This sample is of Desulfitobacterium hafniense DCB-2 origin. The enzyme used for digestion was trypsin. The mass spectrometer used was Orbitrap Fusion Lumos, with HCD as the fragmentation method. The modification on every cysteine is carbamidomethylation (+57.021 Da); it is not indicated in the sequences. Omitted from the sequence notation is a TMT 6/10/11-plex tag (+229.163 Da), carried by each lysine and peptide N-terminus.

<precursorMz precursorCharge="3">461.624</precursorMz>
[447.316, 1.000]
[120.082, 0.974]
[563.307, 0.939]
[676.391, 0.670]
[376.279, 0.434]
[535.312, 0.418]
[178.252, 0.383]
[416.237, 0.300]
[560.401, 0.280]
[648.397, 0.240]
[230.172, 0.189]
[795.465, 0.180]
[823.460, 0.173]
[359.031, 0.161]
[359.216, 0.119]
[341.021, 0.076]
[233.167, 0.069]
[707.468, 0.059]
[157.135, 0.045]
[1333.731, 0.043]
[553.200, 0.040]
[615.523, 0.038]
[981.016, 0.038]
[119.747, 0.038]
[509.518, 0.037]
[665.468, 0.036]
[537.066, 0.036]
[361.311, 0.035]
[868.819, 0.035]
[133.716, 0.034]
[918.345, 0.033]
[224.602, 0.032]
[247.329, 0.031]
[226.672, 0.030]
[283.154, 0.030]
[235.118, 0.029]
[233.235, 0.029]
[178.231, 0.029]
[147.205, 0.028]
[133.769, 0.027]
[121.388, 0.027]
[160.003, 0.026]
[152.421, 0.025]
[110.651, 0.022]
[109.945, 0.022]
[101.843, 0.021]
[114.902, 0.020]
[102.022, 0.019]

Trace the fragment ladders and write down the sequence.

The precursor's neutral mass is 1381.850 Da, given m/z 461.624 and charge 3+.

y series, reading in from the C-terminus, initial value water plus a proton (19.018):
y1 376.279: +357.261 = K(+229.16)
y2 447.316: +71.037 = A
y3 560.401: +113.085 = L/I
y4 707.468: +147.067 = F
Mass difference, last y ion to MH+: 675.39 = a stretch that the mass alone does not identify

b series, N-terminal end first, starting from the mass of a proton (1.007):
b1 359.216: +358.209 = E with the terminal +229.16
b2 416.237: +57.021 = G
b3 563.307: +147.070 = F
b4 676.391: +113.084 = L/I
b5 823.460: +147.069 = F
Last b ion to whole peptide (MH+, less water): 541.39 = a stretch that the mass alone does not identify

The peptide EGFLFLAK is the match, with a theoretical mass of 1381.838 Da. The ladders do not distinguish L from I.

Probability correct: 99%
Assigned peaks: 447.316: y2 | 120.082: immonium F | 563.307: b3 | 676.391: b4 | 376.279: y1 | 535.312: a3 | 416.237: b2 | 560.401: y3 | 648.397: a4 | 230.172: tag ion | 795.465: a5 | 823.460: b5 | 359.216: b1 | 707.468: y4